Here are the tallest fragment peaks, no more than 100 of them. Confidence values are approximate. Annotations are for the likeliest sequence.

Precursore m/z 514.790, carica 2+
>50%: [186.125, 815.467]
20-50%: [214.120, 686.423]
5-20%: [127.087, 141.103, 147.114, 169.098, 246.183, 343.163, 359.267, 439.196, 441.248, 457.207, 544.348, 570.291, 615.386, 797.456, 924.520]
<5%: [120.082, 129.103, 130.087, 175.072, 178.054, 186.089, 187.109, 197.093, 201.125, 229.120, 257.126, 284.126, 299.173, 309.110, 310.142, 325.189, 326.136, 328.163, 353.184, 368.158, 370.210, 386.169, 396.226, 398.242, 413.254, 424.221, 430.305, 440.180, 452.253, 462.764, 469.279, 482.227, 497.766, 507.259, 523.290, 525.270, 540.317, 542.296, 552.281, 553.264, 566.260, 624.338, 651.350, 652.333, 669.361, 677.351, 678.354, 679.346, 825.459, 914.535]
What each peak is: y1 at 147.11, y2 at 246.18, y3 at 359.27, y4 at 430.31, y5 at 544.35, y6 at 615.39, y7 at 686.42, y8 at 815.47, y9 at 914.54, b2 at 214.12, b3 at 343.16, y1-18 at 129.10, y1-17 at 130.09, y8-18 at 797.46, b2-17 at 197.09, b3-17 at 326.14, a2 at 186.13, internal-AN at 186.09, internal-VE-28 at 201.13, internal-VE at 229.12, internal-AAN at 257.13, internal-NAL at 299.17, internal-AANA at 328.16, internal-ANAL at 370.21, internal-EAAN at 386.17, internal-NALV at 398.24
ID: NVEAANALVK
Confidence in the match: 0.99
PTMs: none; Monoisotopic mass: 1027.5662 Da; Matched intensity: 70%; Bond coverage: 9 of 9; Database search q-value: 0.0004; From protein: 3-oxoacyl-[acyl-carrier-protein] reductase (fabG, Q1Q325); Taxon: Kuenenia stuttgartiensis; Precursor neutral mass: 1027.565 Da

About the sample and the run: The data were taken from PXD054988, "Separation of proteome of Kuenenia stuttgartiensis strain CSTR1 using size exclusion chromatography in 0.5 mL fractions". Biological source: Candidatus Kuenenia stuttgartensis. Conditions of this sample: run type: fraction series; strain: CSTR1; material: cell extract; extract: size exclusion fraction F4 (0.5 mL); fraction: F4. Enzyme: trypsin. Spectra were recorded on Orbitrap Fusion using HCD fragmentation.